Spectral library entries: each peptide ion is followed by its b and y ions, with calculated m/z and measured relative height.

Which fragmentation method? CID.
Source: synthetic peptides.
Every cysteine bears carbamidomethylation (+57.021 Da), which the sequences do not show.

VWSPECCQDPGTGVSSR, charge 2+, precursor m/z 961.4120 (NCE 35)
286.15 | 1 b2+; 349.18 | 6 y3+; 373.19 | 2 b3+;
380.70 | 1 y8++; 448.25 | 1 y4+; 470.24 | 1 b4+;
502.24 | 1 y10++; 505.27 | 5 y5+; 582.26 | 1 y11++;
599.28 | 1 b5+; 606.32 | 2 y6+; 662.27 | 2 y12++;
663.34 | 3 y7+; 726.80 | 1 y13++; 759.31 | 2 b6+;
760.39 | 78 y8+; 775.32 | 100 y14++; 818.84 | 86 y15++;
875.42 | 10 y9+; 911.88 | 4 y16++; 919.34 | 2 b7+;
1003.48 | 4 y10+; 1047.40 | 5 b8+; 1162.43 | 38 b9+;
1163.51 | 19 y11+; 1259.48 | 1 b10+; 1316.50 | 1 b11+;
1323.54 | 7 y12+; 1417.55 | 3 b12+; 1452.58 | 1 y13+;
1474.57 | 1 b13+; 1549.64 | 8 y14+; 1573.64 | 6 b14+;
1636.67 | 6 y15+; 1660.67 | 1 b15+; 1747.71 | 1 b16+;
1822.75 | 1 y16+

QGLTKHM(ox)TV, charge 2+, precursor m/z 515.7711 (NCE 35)
186.09 | 2 b2+; 219.13 | 17 y2+; 299.17 | 18 b3+;
316.17 | 1 y5++; 366.17 | 15 y3+; 400.22 | 12 b4+;
406.71 | 33 b7++; 423.23 | 16 y7++; 451.74 | 24 y8++;
457.23 | 100 b8++; 503.23 | 42 y4+; 631.32 | 19 y5+;
732.37 | 35 y6+; 812.41 | 6 b7+; 845.45 | 10 y7+;
902.48 | 3 y8+

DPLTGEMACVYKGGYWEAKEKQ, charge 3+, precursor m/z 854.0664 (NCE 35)
275.17 | 1 y2+; 302.18 | 1 y5++; 326.17 | 6 b3+;
404.21 | 1 y3+; 427.22 | 8 b4+; 459.74 | 2 y7++;
484.24 | 3 b5+; 532.31 | 1 y4+; 541.27 | 2 y8++;
598.29 | 4 y10++; 603.35 | 3 y5+; 613.28 | 5 b6+;
662.34 | 5 y11++; 683.31 | 3 b12++; 711.82 | 4 b13++;
732.39 | 6 y6+; 740.33 | 8 b14++; 743.87 | 7 y12++;
744.32 | 10 b7+; 793.40 | 9 y13++; 821.87 | 13 b15++;
873.42 | 9 y14++; 908.94 | 19 y15++; 914.91 | 4 b16++;
918.47 | 4 y7+; 974.46 | 20 y16++; 975.39 | 12 b9+;
979.43 | 4 b17++; 1014.95 | 9 b18++; 1038.98 | 11 y17++;
1067.49 | 100 y18++; 1074.46 | 3 b10+; 1078.99 | 9 b19++;
1081.53 | 4 y8+; 1118.01 | 87 y19++; 1138.55 | 1 y9+;
1143.51 | 11 b20++; 1174.56 | 15 y20++; 1195.57 | 5 y10+;
1207.56 | 28 b21++; 1237.52 | 3 b11+; 1323.67 | 1 y11+;
1365.62 | 1 b12+; 1422.64 | 1 b13+; 1479.66 | 1 b14+;
1486.73 | 1 y12+; 1585.80 | 1 y13+; 1642.72 | 1 b15+;
1828.80 | 1 b16+